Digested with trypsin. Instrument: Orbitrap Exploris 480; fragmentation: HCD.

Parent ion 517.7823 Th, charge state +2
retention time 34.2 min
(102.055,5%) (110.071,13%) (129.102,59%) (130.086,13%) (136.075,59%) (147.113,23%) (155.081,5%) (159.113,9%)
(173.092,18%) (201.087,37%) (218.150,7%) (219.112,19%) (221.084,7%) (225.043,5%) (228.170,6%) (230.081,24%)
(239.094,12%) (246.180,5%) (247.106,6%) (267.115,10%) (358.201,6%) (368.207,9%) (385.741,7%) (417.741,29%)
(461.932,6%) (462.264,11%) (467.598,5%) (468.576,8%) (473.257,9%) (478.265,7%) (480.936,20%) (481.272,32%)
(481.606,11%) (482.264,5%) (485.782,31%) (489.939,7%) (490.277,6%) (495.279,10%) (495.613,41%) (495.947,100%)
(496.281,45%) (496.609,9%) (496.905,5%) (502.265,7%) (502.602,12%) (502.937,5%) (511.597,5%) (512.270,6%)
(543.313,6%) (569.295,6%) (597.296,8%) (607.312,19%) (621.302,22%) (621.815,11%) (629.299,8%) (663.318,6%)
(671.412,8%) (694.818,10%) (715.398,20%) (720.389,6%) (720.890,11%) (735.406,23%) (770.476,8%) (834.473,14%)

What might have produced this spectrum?
AEVKELM[Oxidation]AK (0.99)

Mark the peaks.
{"immonium E": 102.055, "y1-H2O": 129.102, "y1-NH3": 130.086, "y1": 147.113, "a2": 173.092, "b2": 201.087, "y2": 218.150, "y6++": 368.207, "y7-CH4SO++": 385.741, "y7++": 417.741, "y8-H2O++": 473.257, "y4": 478.265, "y8++": 482.264, "precursor-CH4SO++": 485.782, "y5-CH4SO": 543.313, "y5": 607.312, "y6-CH4SO": 671.412, "y6": 735.406, "y7-CH4SO": 770.476, "y7": 834.473}

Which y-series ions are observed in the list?
y1, y2, y4, y5, y6, y7 and y8.

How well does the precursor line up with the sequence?
The m/z calculates to 517.7812, so the error is +2.2 ppm.